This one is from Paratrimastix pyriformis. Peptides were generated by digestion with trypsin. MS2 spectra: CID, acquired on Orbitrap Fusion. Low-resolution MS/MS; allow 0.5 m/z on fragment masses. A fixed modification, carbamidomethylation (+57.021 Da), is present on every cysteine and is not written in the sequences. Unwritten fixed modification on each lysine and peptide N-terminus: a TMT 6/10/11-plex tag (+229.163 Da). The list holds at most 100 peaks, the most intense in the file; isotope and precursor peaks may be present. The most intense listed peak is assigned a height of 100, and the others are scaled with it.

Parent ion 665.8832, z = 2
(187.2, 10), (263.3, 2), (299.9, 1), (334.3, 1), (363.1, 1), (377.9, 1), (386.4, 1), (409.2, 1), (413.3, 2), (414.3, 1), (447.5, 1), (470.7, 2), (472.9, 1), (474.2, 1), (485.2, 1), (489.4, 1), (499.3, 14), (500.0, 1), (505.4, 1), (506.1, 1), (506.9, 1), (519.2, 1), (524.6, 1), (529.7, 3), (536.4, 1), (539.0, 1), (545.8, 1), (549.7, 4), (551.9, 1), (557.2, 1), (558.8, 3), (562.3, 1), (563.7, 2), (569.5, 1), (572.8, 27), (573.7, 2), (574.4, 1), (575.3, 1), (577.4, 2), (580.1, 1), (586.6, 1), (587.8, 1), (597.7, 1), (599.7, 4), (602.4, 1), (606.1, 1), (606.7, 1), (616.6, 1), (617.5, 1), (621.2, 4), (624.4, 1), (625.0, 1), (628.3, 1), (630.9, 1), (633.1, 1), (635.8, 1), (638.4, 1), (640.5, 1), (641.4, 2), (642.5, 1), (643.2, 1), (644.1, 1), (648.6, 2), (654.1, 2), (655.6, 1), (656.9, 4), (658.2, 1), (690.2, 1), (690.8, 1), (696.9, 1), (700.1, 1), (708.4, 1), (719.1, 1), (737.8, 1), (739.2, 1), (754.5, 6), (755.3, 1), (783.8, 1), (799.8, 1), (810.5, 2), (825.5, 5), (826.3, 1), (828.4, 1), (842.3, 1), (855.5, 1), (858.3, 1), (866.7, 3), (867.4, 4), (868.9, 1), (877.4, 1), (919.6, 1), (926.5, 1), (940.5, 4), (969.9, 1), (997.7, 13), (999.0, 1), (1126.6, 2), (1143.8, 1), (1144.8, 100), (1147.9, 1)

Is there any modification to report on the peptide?
No, none.

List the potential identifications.
AIGGLLADGFPA - 0.99

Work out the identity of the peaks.
| m/z | ion |
|---|---|
| 1144.8 | b10 |
| 997.7 | b9 |
| 187.2 | y2 |
| 754.5 | b6 |
| 825.5 | b7 |
| 656.9 | precursor-H2O 2+ |
| 940.5 | b8 |
| 641.4 | b5 |
| 642.5 | b5 isotope |
| 826.3 | b7 isotope |
| 755.3 | b6 isotope |

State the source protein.
Replication factor C subunit 4 (PAPYR_287, A0ABQ8UX50), residues 333 to 344.

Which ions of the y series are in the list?
y2.